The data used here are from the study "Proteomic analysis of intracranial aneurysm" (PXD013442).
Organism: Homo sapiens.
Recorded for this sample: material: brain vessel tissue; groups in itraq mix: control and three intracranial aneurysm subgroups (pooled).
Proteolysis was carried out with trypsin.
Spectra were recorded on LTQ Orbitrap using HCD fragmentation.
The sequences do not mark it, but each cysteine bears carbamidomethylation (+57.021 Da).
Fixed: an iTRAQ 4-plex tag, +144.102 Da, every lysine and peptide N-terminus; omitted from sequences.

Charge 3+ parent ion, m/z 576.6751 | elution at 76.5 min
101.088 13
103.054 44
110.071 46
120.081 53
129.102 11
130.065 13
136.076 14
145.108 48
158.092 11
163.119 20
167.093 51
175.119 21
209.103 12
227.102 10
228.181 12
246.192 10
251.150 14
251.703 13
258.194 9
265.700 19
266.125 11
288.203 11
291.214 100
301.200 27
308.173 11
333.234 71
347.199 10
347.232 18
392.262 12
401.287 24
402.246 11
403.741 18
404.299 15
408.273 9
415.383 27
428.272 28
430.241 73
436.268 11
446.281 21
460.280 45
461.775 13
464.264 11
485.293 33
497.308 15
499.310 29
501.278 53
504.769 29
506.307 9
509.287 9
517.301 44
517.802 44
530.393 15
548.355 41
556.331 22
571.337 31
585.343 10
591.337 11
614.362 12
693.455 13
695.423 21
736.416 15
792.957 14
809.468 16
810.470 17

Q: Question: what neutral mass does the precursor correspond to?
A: That works out to 1727.003 Da: (m/z − 1.00728) × 3.

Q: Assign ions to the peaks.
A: 175.119 [y1 +R], 288.203 [y2 +L], 401.287 [y3 +L], 548.355 [y4 +F], 695.423 [y5 +F], 809.468 [y6 +N], 258.194 [b1 +I], 530.393 [b2 +K], 265.700 [b2(2+)], 693.455 [b3 +Y], 347.232 [b3(2+)], 460.280 [b5(2+) +PE], 517.301 [b6(2+) +N], 158.092 [y1-17], 509.287 [y8-18(2+)], 120.081 [Imm-F], 136.076 [Imm-Y], 145.108 [cleaved tag], 517.802 [b6(2+)+i], 810.470 [y6+i]

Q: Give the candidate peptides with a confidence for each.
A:
1) IKYPENFFLLR - secure

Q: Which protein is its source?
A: Serine/threonine-protein phosphatase PP1-alpha catalytic subunit (PPP1CA, P62136), residues 112 to 122 (other genes whose proteins hold it: 2).

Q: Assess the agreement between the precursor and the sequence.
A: The error is +1.2 ppm, given a calculated m/z of 576.6744.

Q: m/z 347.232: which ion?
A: Ion: b3(2+). m/z: 347.232. Corresponds to the first 3 residues (IKY), charge 2+.